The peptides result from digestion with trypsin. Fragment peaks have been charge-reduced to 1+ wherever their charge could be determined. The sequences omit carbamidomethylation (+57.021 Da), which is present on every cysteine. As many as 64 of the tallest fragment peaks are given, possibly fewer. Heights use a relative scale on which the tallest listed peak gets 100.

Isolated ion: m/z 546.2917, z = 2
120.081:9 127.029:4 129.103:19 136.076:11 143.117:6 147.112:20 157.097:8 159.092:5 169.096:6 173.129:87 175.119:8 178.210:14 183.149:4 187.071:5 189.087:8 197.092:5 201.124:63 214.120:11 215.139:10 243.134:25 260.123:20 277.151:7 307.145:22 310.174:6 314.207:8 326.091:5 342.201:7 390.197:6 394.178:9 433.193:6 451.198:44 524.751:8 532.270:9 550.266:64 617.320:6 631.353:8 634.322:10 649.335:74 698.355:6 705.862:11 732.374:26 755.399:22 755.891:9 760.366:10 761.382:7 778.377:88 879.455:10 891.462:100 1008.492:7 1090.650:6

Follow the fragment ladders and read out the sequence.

A neutral mass of 1090.569 Da follows from the precursor at m/z 546.2917 with charge 2+.

y ions read from the C-terminal end; the starting point is water plus a proton (19.018):
y1 147.112: +128.094 = K
y2 307.145: +160.033 = C(+57.02)
y3 394.178: +87.033 = S
y4 451.198: +57.020 = G
y5 550.266: +99.068 = V
y6 649.335: +99.069 = V
y7 778.377: +129.042 = E
y8 891.462: +113.085 = L/I
Last y -> MH+ (whole peptide): 200.11 = perhaps L/I + S, or T + V (order unknown)

The b series goes from the N-terminus, and its starting value is a proton (1.007):
b2 201.124: +200.117 = perhaps L/I + S, or T + V (order unknown)
b3 314.207: +113.083 = L/I

Together the steps give [200.117 Da]LEVVGSCK, with each open stretch written as its mass. Leu and Ile weigh the same, so both are written L.

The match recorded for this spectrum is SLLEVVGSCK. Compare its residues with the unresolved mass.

SL accounts for the 200.117 gap (calc. 200.116).
Whole peptide: calculated 1090.569 Da, measured 1090.569.

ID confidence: near certain
Interpreted peaks:
147.112 → y1
307.145 → y2
394.178 → y3
451.198 → y4
550.266 → y5
649.335 → y6
778.377 → y7
891.462 → y8
201.124 → b2
314.207 → b3
129.103 → y1-H2O
760.366 → y7-H2O
173.129 → a2
157.097 → internal VG
215.139 → internal LE-CO
243.134 → internal LE
342.201 → internal LEV